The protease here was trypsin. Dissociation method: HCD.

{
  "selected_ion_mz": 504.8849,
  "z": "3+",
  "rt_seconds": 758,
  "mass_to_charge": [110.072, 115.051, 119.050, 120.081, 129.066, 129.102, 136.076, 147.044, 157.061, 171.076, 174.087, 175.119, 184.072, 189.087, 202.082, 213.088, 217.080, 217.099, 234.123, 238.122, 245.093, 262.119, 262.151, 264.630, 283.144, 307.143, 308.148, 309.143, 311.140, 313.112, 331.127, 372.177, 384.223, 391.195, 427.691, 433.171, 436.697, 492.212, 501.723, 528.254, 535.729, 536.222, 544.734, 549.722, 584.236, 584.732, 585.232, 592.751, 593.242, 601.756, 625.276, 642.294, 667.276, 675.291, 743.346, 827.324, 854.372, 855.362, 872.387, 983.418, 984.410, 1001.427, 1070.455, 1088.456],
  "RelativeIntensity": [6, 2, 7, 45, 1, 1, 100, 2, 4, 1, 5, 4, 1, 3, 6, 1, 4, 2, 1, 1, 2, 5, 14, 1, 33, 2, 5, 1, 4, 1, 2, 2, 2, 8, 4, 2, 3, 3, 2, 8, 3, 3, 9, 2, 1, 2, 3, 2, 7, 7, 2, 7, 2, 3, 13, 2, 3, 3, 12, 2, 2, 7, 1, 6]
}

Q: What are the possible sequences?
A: YFNSEETNHESR
Est. probability: 99%

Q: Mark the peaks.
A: immonium H (110.072), immonium F (120.081), immonium Y (136.076), int. NS-CO (174.087), y(1) (175.119), int. NS-H2O (184.072), int. SE-CO (189.087), int. NS (202.082), int. SE (217.080), int. FN-CO (234.123), int. FN (262.119), y(2) (262.151), y(4)^2 (264.630), a(2) (283.144), b(2) (311.140), int. NSE (331.127), y(6)^2 (372.177), y(3) (391.195), y(7)-H2O^2 (427.691), y(7)^2 (436.697), y(8)-H2O^2 (492.212), y(4) (528.254), y(9)-H2O^2 (535.729), y(9)-NH3^2 (536.222), y(9)^2 (544.734), y(10)-H2O^2 (592.751), y(10)-NH3^2 (593.242), y(10)^2 (601.756), y(5) (642.294), y(11)^2 (675.291), y(6) (743.346), y(7)-H2O (854.372), y(7)-NH3 (855.362), y(7) (872.387), y(8)-H2O (983.418), y(8)-NH3 (984.410), y(8) (1001.427), y(9)-H2O (1070.455), y(9) (1088.456)